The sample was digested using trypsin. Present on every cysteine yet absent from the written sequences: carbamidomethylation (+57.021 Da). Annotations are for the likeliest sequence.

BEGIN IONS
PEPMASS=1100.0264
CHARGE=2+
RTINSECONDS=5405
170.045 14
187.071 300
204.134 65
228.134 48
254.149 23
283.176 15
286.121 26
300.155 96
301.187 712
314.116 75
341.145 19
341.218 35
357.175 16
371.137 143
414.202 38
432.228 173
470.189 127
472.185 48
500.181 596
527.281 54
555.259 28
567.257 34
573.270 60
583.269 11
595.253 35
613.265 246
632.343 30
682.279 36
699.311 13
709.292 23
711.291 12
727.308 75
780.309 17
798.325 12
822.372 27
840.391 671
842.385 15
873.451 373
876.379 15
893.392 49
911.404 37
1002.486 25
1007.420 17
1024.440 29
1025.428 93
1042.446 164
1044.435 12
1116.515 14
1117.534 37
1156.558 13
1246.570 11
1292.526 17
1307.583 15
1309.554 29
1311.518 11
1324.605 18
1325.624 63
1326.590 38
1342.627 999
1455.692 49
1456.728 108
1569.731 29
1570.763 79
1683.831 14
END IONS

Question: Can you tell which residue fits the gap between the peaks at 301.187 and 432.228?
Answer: The gap is 131.041, which matches methionine (M), residue mass 131.040.

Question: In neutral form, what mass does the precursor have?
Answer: In daltons, 2198.038, from (m/z − 1.00728) × 2.

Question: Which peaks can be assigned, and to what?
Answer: 204.134 y2 +GK; 301.187 y3 +P; 432.228 y4 +M; 632.343 y6 +SI; 873.451 y9 +PGS; 1002.486 y10 +E; 1116.515 y11 +N; 1342.627 y13 +PE; 1455.692 y14 +L; 1569.731 y15 +N; 1326.590 b12; 283.176 y3-H2O; 1324.605 y13-H2O; 1325.624 y13-NH3; 727.308 b7-NH3; 840.391 b8-NH3; 1309.554 b12-NH3; 187.071 int GE; 228.134 int LN; 286.121 int MPG; 300.155 int LGE; 341.145 int PEN; 341.218 int LNL; 357.175 int ELN; 470.189 int PENE; 573.270 int PGSSIM

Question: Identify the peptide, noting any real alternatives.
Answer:
1. CGLGELNLPENEPGSSIMPGK (prob. 99%)

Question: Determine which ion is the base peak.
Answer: The peak at m/z 1342.627 is assigned to y13, which represents the last 13 residues (PENEPGSSIMPGK), charge 1+.

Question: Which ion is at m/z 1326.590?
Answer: m/z 1326.590 = b12; the first 12 residues (CGLGELNLPENE), charge 1+.

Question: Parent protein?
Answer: fumarate hydratase (SMACR_05224, A0A8S8ZTA8), residues 370 to 390.

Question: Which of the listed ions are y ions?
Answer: y2, y3, y4, y6, y9, y10, y11, y13, y14 and y15.